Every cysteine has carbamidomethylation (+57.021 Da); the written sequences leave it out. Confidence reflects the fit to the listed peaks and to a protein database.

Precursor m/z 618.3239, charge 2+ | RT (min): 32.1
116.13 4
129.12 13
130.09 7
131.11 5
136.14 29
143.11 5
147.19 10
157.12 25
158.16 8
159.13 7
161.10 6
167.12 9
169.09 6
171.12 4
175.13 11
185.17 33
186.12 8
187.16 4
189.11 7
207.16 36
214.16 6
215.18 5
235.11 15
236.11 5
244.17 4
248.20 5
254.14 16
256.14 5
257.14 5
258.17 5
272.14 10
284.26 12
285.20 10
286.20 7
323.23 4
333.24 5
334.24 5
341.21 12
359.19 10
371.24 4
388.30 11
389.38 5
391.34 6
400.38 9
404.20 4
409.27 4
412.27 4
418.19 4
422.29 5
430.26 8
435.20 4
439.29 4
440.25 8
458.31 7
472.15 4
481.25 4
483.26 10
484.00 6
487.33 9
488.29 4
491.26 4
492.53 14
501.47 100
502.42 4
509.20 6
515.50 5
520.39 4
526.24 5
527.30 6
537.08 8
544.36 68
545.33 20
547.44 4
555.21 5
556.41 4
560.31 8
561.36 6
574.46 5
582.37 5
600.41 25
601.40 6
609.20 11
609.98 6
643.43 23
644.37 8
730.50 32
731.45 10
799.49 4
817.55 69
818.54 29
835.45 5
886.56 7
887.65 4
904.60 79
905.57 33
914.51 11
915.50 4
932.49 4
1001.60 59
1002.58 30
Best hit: YAPSSSVGVNVR - 99%
Molecular formula: C53H86N16O18 | Cleavages seen: 9 of 11 | From protein: Uncharacterized protein (Tb08.28A12.190, Q57WL3) | Position in protein: 604-615 | Species: Trypanosoma brucei | Order not shown by the fragments: Y1-A2, N10-V11
Identified fragments:
| m/z | ion |
|---|---|
| 157.12 | y1-18 |
| 175.13 | y1 |
| 207.16 | a2 |
| 235.11 | b2 |
| 371.24 | y3-17 |
| 388.30 | y3 |
| 391.34 | a4 |
| 400.38 | y8-18^2 |
| 487.33 | y4 |
| 501.47 | y10^2 |
| 527.30 | y5-17 |
| 544.36 | y5 |
| 545.33 | y5+i |
| 609.20 | p-18^2 |
| 643.43 | y6 |
| 644.37 | y6+i |
| 730.50 | y7 |
| 731.45 | y7+i |
| 799.49 | y8-18 |
| 817.55 | y8 |
| 818.54 | y8+i |
| 886.56 | y9-18 |
| 887.65 | y9-18+i |
| 904.60 | y9 |
| 905.57 | y9+i |
| 1001.60 | y10 |
| 1002.58 | y10+i |

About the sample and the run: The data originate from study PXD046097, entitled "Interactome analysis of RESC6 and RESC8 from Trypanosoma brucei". Origin (species): Trypanosoma brucei. Recorded for this sample: strain: procyclic form 29-13; material: mitochondrial extract; extract: streptavidin pulldown of biotinylated proteins; genotype: RESC6-TurboID, RESC14 RNAi. Proteins were proteolysed with trypsin. Data were collected with HCD fragmentation on Orbitrap Fusion Lumos. Expect fragment mass errors of up to 0.5 m/z.